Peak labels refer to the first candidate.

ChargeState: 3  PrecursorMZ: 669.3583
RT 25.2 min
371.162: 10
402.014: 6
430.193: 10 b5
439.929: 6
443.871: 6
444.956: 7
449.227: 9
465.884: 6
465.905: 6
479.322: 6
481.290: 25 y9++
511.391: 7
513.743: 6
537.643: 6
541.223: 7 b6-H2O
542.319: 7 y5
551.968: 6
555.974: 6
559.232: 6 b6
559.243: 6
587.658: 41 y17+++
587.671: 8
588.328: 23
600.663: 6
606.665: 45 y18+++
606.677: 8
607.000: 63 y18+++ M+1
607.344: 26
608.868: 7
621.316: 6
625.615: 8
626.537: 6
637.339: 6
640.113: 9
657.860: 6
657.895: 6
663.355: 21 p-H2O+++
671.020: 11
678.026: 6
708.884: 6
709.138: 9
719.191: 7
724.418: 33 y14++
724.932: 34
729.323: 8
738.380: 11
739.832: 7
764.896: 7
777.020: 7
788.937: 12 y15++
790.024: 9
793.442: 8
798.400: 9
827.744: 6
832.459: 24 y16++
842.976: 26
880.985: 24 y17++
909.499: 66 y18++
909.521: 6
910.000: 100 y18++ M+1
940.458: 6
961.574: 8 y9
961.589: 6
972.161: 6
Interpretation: STGPSEPGGFKPPPKPVIVD, 0.90
Modified residues: none
Mass error: +0.5 ppm
Bond coverage: 7 of 19
Protein: Large ribosomal subunit protein bL19m (Mrpl19, Q9D338)
Protein positions: 45-64

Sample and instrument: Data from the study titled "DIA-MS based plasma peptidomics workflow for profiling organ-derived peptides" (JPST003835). This sample is of Mus musculus origin. The sample: material: cerebellum; extract: endogenous peptide extract. No protease was used to prepare these peptides. Which instrument? timsTOF HT.